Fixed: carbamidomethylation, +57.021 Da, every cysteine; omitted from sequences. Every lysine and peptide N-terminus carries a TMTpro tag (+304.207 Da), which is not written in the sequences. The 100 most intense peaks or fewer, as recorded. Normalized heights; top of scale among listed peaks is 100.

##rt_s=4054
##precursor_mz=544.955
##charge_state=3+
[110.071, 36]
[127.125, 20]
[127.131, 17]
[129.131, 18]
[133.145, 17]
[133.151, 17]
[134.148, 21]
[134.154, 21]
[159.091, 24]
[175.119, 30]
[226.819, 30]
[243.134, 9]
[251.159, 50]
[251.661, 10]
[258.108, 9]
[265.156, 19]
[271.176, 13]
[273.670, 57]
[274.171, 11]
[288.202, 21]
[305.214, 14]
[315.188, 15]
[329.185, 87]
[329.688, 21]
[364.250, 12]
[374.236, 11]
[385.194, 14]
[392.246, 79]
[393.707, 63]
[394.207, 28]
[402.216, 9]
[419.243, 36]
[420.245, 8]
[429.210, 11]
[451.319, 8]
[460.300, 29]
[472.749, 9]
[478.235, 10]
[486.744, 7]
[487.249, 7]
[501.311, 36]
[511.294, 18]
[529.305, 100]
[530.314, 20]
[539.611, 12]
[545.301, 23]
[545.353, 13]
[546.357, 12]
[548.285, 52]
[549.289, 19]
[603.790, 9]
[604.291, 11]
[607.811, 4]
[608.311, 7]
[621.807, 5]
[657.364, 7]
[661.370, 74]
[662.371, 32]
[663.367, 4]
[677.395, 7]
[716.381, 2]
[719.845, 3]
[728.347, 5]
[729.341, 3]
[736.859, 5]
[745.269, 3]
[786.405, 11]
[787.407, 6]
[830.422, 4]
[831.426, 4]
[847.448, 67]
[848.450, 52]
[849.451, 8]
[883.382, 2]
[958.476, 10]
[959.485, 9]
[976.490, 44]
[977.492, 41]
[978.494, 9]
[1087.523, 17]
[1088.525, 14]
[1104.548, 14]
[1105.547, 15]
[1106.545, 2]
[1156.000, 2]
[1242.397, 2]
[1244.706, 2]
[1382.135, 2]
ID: SHQEWLEMIR, probability 99%
Modified residues: only the fixed ones
Chemical formula: C66[13C]7H114N18[15N]2O20S
Taxon: Bdellovibrio bacteriovorus
Stretches of unproven order: none
Labelled peaks: b_2 at 529.31, b_3(2+) at 329.19, b_1 at 392.25, y_5 at 661.37, y_6 at 847.45, b_4(2+) at 393.71, y_6 iso1 at 848.45, y_4 at 548.29, y_7 at 976.49, y_7 iso1 at 977.49, y_3 at 419.24, imm. H at 110.07, a_2 at 501.31, y_5 iso1 at 662.37, y_1 at 175.12, b_4(2+) iso1 at 394.21, imm. W at 159.09, reporter at 134.15, y_2 at 288.20, b_3(2+) iso1 at 329.69, reporter at 134.15, reporter at 127.13, b_2(2+) at 265.16, y_4 iso1 at 549.29, reporter at 129.13, b_2-H2O at 511.29, reporter at 133.15, reporter at 133.15, y_8-NH3 at 1087.52, reporter at 127.13, y_8 iso1 at 1105.55, b_4-NH3(2+) at 385.19, cleaved tag at 305.21, y_8 at 1104.55, y_8-NH3 iso1 at 1088.53, y_2-NH3 at 271.18, a_1 at 364.25, b_4 at 786.41, internal EWL at 429.21, y_7-H2O at 958.48, b_5-NH3(2+) at 478.24, y_3-NH3 at 402.22, y_7-H2O iso1 at 959.49, y_7 iso2 at 978.49, internal LE at 243.13, internal QE at 258.11, y_6 iso2 at 849.45, y_3 iso1 at 420.25, b_3 at 657.36, b_5(2+) iso1 at 487.25, b_5(2+) at 486.74, b_4 iso1 at 787.41, y_6-NH3 at 830.42, b_7(2+) at 607.81, y_6-NH3 iso1 at 831.43, y_8 iso2 at 1106.55

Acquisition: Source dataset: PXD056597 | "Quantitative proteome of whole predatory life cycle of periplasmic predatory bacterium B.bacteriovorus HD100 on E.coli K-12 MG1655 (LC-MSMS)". Sample origin: Bdellovibrio bacteriovorus HD100. Sample conditions: strain: HD100 and K-12 MG1655; material: cell pellet; genotype: wild type; medium: Ca/HEPES buffer. The digesting enzyme was trypsin. Instrument | Orbitrap Fusion Lumos.